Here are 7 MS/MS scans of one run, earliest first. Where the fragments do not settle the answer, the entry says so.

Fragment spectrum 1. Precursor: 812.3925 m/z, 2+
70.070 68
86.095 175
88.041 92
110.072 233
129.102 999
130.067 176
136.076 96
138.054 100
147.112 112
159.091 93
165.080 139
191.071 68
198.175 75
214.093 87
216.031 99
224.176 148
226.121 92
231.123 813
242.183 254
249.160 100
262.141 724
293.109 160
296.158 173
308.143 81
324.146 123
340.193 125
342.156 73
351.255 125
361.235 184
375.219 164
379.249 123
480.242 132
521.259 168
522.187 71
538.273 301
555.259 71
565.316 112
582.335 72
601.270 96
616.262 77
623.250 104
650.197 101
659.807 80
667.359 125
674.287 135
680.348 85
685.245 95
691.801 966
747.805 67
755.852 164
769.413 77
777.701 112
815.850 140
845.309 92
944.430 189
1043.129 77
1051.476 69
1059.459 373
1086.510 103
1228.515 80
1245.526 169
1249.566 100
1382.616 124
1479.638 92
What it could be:
- IKHWN(deam)NYEYIDK [almost certain]
Assignments:
70.070 68 ?
86.095 175 Imm-L/I
88.041 92 Imm-D
110.072 233 Imm-H
129.102 999 y1-H2O
130.067 176 ?
136.076 96 Imm-Y
138.054 100 ?
147.112 112 y1
159.091 93 Imm-W
165.080 139 ?
191.071 68 ?
198.175 75 ?
214.093 87 ?
216.031 99 ?
224.176 148 b2-H2O
226.121 92 ?
231.123 813 ?
242.183 254 b2
249.160 100 ?
262.141 724 y2
293.109 160 int. YE
296.158 173 ?
308.143 81 ?
324.146 123 int. HW
340.193 125 ?
342.156 73 ?
351.255 125 a3
361.235 184 b3-H2O
375.219 164 y3
379.249 123 b3
480.242 132 ?
521.259 168 y4-NH3
522.187 71 int. N(deam)NYE
538.273 301 y4
555.259 71 ?
565.316 112 b4
582.335 72 ?
601.270 96 ?
616.262 77 b9-H2O^2
623.250 104 y9^2
650.197 101 ?
659.807 80 ?
667.359 125 ?
674.287 135 ?
680.348 85 b5
685.245 95 ?
691.801 966 y10^2
747.805 67 ?
755.852 164 y11^2
769.413 77 ?
777.701 112 ?
815.850 140 ?
845.309 92 ?
944.430 189 y7
1043.129 77 ?
1051.476 69 ?
1059.459 373 y8
1086.510 103 b8
1228.515 80 y9-NH3
1245.526 169 y9
1249.566 100 b9
1382.616 124 y10
1479.638 92 ?

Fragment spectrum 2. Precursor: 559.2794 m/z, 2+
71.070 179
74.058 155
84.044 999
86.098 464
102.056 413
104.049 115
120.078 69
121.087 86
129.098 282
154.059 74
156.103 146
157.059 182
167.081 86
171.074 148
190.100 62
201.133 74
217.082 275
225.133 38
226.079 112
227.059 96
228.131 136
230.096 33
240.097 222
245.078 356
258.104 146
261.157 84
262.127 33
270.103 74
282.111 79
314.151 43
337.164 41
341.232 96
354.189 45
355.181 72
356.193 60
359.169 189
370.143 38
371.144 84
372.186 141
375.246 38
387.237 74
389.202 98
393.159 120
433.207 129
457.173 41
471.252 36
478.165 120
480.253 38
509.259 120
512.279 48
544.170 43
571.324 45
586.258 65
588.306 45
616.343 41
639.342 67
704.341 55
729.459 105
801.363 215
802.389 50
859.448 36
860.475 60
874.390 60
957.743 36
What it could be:
- EQMLNIQNK [more likely than not]
Assignments:
71.070 179 ?
74.058 155 ?
84.044 999 Imm-E-H2O
86.098 464 Imm-L/I
102.056 413 a1
104.049 115 ?
120.078 69 ?
121.087 86 ?
129.098 282 ?
154.059 74 ?
156.103 146 ?
157.059 182 ?
167.081 86 ?
171.074 148 ?
190.100 62 ?
201.133 74 ?
217.082 275 ?
225.133 38 ?
226.079 112 ?
227.059 96 ?
228.131 136 ?
230.096 33 ?
240.097 222 b2-H2O
245.078 356 ?
258.104 146 b2
261.157 84 y2
262.127 33 ?
270.103 74 ?
282.111 79 ?
314.151 43 ?
337.164 41 ?
341.232 96 ?
354.189 45 ?
355.181 72 ?
356.193 60 int. NIQ
359.169 189 ?
370.143 38 ?
371.144 84 b3-H2O
372.186 141 y3-NH3
375.246 38 ?
387.237 74 ?
389.202 98 y3
393.159 120 ?
433.207 129 ?
457.173 41 ?
471.252 36 ?
478.165 120 ?
480.253 38 ?
509.259 120 ?
512.279 48 ?
544.170 43 ?
571.324 45 ?
586.258 65 ?
588.306 45 ?
616.343 41 y5
639.342 67 ?
704.341 55 ?
729.459 105 ?
801.363 215 ?
802.389 50 ?
859.448 36 ?
860.475 60 y7
874.390 60 ?
957.743 36 ?

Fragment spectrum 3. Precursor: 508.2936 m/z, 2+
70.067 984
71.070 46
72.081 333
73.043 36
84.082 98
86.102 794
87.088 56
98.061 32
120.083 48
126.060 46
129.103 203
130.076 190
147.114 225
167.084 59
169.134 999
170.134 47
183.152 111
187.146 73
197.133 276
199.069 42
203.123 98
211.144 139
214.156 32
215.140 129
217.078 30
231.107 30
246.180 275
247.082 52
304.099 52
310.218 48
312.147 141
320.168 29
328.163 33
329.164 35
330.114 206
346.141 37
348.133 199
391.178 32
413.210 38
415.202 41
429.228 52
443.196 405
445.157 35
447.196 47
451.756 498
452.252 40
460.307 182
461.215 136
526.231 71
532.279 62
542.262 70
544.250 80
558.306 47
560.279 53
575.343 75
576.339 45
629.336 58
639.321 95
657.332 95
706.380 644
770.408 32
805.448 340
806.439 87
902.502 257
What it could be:
- IPVMDTLVK [almost certain]
Assignments:
70.067 984 Imm-P
71.070 46 Imm-P isotope
72.081 333 Imm-V
73.043 36 ?
84.082 98 Imm-K-NH3
86.102 794 ?
87.088 56 ?
98.061 32 ?
120.083 48 ?
126.060 46 ?
129.103 203 y1-H2O
130.076 190 ?
147.114 225 y1
167.084 59 ?
169.134 999 ?
170.134 47 ?
183.152 111 a2
187.146 73 int. TL-CO
197.133 276 ?
199.069 42 int. DT-H2O
203.123 98 ?
211.144 139 b2
214.156 32 ?
215.140 129 int. TL
217.078 30 int. DT
231.107 30 ?
246.180 275 y2
247.082 52 ?
304.099 52 ?
310.218 48 b3
312.147 141 ?
320.168 29 ?
328.163 33 int. PVM
329.164 35 ?
330.114 206 ?
346.141 37 int. VMD
348.133 199 ?
391.178 32 ?
413.210 38 ?
415.202 41 ?
429.228 52 int. DTLV
443.196 405 int. PVMD
445.157 35 ?
447.196 47 int. VMDT
451.756 498 y8^2
452.252 40 y8^2 isotope
460.307 182 y4
461.215 136 ?
526.231 71 ?
532.279 62 ?
542.262 70 ?
544.250 80 int. PVMDT
558.306 47 y5-NH3
560.279 53 ?
575.343 75 y5
576.339 45 y5 isotope
629.336 58 a6
639.321 95 b6-H2O
657.332 95 b6
706.380 644 y6
770.408 32 b7
805.448 340 y7
806.439 87 y7 isotope
902.502 257 y8

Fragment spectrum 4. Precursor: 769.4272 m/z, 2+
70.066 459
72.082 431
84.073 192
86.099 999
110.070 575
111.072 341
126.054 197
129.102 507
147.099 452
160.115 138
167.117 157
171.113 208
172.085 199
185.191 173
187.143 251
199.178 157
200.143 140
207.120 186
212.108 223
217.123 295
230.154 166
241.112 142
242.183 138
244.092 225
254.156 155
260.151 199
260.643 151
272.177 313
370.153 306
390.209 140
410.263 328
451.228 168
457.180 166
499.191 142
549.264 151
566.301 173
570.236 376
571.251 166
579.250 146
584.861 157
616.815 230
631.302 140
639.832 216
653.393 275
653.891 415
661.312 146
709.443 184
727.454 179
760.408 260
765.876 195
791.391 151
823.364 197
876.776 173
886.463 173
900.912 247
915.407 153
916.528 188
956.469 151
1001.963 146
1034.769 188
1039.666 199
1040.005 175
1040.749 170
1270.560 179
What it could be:
- TMHEAIKPLAWLK [almost certain]
Assignments:
70.066 459 Imm-P
72.082 431 ?
84.073 192 ?
86.099 999 Imm-L/I
110.070 575 Imm-H
111.072 341 ?
126.054 197 ?
129.102 507 y1-H2O
147.099 452 ?
160.115 138 ?
167.117 157 ?
171.113 208 ?
172.085 199 ?
185.191 173 ?
187.143 251 ?
199.178 157 ?
200.143 140 ?
207.120 186 ?
212.108 223 ?
217.123 295 ?
230.154 166 ?
241.112 142 ?
242.183 138 y2-H2O
244.092 225 ?
254.156 155 ?
260.151 199 ?
260.643 151 ?
272.177 313 ?
370.153 306 b3
390.209 140 ?
410.263 328 ?
451.228 168 int. HEAI
457.180 166 ?
499.191 142 b4
549.264 151 ?
566.301 173 ?
570.236 376 b5
571.251 166 ?
579.250 146 ?
584.861 157 y10^2
616.815 230 ?
631.302 140 ?
639.832 216 b11^2
653.393 275 y11^2
653.891 415 y11^2 isotope
661.312 146 ?
709.443 184 ?
727.454 179 y6
760.408 260 precursor-H2O^2
765.876 195 ?
791.391 151 ?
823.364 197 ?
876.776 173 ?
886.463 173 ?
900.912 247 ?
915.407 153 ?
916.528 188 ?
956.469 151 ?
1001.963 146 ?
1034.769 188 ?
1039.666 199 y9
1040.005 175 ?
1040.749 170 ?
1270.560 179 ?

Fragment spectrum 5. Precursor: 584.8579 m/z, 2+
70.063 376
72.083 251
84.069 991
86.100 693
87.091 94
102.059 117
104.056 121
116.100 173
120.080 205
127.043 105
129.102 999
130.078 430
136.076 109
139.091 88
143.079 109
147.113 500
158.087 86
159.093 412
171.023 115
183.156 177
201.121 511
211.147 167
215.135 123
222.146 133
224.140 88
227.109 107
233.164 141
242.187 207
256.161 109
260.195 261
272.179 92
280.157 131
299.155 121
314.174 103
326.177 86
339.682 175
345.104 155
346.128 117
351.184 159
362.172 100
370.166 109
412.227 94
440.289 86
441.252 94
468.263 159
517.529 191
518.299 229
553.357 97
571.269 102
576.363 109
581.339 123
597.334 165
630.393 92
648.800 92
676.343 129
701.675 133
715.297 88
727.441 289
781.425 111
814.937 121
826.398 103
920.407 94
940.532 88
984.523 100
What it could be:
- EAIKPLAWLK [highly likely]
Assignments:
70.063 376 Imm-P
72.083 251 ?
84.069 991 ?
86.100 693 ?
87.091 94 ?
102.059 117 a1
104.056 121 ?
116.100 173 ?
120.080 205 ?
127.043 105 ?
129.102 999 y1-H2O
130.078 430 ?
136.076 109 ?
139.091 88 ?
143.079 109 ?
147.113 500 y1
158.087 86 ?
159.093 412 Imm-W
171.023 115 ?
183.156 177 ?
201.121 511 ?
211.147 167 ?
215.135 123 ?
222.146 133 ?
224.140 88 ?
227.109 107 ?
233.164 141 ?
242.187 207 y2-H2O
256.161 109 ?
260.195 261 y2
272.179 92 ?
280.157 131 ?
299.155 121 ?
314.174 103 b3
326.177 86 ?
339.682 175 ?
345.104 155 ?
346.128 117 ?
351.184 159 ?
362.172 100 ?
370.166 109 ?
412.227 94 ?
440.289 86 ?
441.252 94 ?
468.263 159 ?
517.529 191 ?
518.299 229 ?
553.357 97 ?
571.269 102 ?
576.363 109 ?
581.339 123 ?
597.334 165 ?
630.393 92 y5
648.800 92 ?
676.343 129 ?
701.675 133 ?
715.297 88 ?
727.441 289 y6
781.425 111 ?
814.937 121 ?
826.398 103 ?
920.407 94 ?
940.532 88 ?
984.523 100 ?

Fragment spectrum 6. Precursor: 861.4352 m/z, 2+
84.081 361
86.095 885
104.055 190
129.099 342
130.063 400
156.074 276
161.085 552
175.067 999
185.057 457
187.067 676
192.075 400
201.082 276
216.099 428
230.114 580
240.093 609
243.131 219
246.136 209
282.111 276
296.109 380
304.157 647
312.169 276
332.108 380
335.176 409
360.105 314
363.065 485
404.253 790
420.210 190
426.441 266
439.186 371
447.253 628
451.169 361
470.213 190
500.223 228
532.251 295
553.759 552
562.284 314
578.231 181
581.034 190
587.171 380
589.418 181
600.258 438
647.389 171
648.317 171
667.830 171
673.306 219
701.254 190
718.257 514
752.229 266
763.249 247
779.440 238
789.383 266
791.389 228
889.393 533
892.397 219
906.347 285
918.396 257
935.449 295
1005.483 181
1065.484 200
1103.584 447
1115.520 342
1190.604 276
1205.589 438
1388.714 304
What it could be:
- TNTQSSLMDVIQSGLK [more likely than not]
Assignments:
84.081 361 Imm-K-NH3
86.095 885 Imm-L/I
104.055 190 Imm-M
129.099 342 ?
130.063 400 ?
156.074 276 ?
161.085 552 ?
175.067 999 ?
185.057 457 ?
187.067 676 ?
192.075 400 ?
201.082 276 ?
216.099 428 b2
230.114 580 ?
240.093 609 ?
243.131 219 ?
246.136 209 ?
282.111 276 ?
296.109 380 ?
304.157 647 ?
312.169 276 ?
332.108 380 ?
335.176 409 ?
360.105 314 ?
363.065 485 ?
404.253 790 y4
420.210 190 ?
426.441 266 ?
439.186 371 ?
447.253 628 ?
451.169 361 ?
470.213 190 ?
500.223 228 ?
532.251 295 b5
553.759 552 ?
562.284 314 ?
578.231 181 ?
581.034 190 ?
587.171 380 ?
589.418 181 ?
600.258 438 ?
647.389 171 ?
648.317 171 ?
667.830 171 ?
673.306 219 ?
701.254 190 ?
718.257 514 ?
752.229 266 ?
763.249 247 ?
779.440 238 ?
789.383 266 ?
791.389 228 ?
889.393 533 ?
892.397 219 ?
906.347 285 ?
918.396 257 ?
935.449 295 ?
1005.483 181 ?
1065.484 200 ?
1103.584 447 y10
1115.520 342 ?
1190.604 276 b11
1205.589 438 ?
1388.714 304 y13-NH3

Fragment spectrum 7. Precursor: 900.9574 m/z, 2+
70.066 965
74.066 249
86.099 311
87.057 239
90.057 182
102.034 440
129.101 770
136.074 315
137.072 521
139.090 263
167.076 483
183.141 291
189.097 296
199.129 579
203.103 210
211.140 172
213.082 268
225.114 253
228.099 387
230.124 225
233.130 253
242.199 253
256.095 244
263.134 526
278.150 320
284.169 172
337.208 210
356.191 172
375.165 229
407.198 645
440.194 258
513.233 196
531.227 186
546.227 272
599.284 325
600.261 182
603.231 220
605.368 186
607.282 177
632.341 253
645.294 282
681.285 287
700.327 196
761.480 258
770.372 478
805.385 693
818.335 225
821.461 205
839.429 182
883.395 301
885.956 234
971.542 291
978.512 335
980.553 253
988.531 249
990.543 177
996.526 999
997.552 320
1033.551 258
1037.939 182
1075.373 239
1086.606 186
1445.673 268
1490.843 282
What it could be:
- KYDLSYLIPYNGNVAA [highly likely]
Assignments:
70.066 965 Imm-P
74.066 249 ?
86.099 311 Imm-L/I
87.057 239 Imm-N
90.057 182 y1
102.034 440 ?
129.101 770 ?
136.074 315 Imm-Y
137.072 521 ?
139.090 263 ?
167.076 483 ?
183.141 291 ?
189.097 296 ?
199.129 579 ?
203.103 210 ?
211.140 172 ?
213.082 268 ?
225.114 253 ?
228.099 387 ?
230.124 225 ?
233.130 253 ?
242.199 253 ?
256.095 244 ?
263.134 526 ?
278.150 320 ?
284.169 172 ?
337.208 210 ?
356.191 172 y4-H2O
375.165 229 int. PYN
407.198 645 b3
440.194 258 ?
513.233 196 ?
531.227 186 ?
546.227 272 int. PYNGN
599.284 325 ?
600.261 182 ?
603.231 220 ?
605.368 186 ?
607.282 177 ?
632.341 253 ?
645.294 282 int. PYNGNV
681.285 287 ?
700.327 196 ?
761.480 258 ?
770.372 478 b6
805.385 693 y8
818.335 225 ?
821.461 205 ?
839.429 182 ?
883.395 301 ?
885.956 234 ?
971.542 291 ?
978.512 335 b8-H2O
980.553 253 ?
988.531 249 ?
990.543 177 ?
996.526 999 b8
997.552 320 ?
1033.551 258 ?
1037.939 182 ?
1075.373 239 ?
1086.606 186 ?
1445.673 268 ?
1490.843 282 ?

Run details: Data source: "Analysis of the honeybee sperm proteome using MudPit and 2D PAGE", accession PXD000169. Sample organism: Apis mellifera. The sample: material: sperm; time: adult male, 2-3 weeks after emergence; method: MudPIT, strong cation exchange then C18, Agilent QTOF. The protein sample was treated with trypsin for digestion.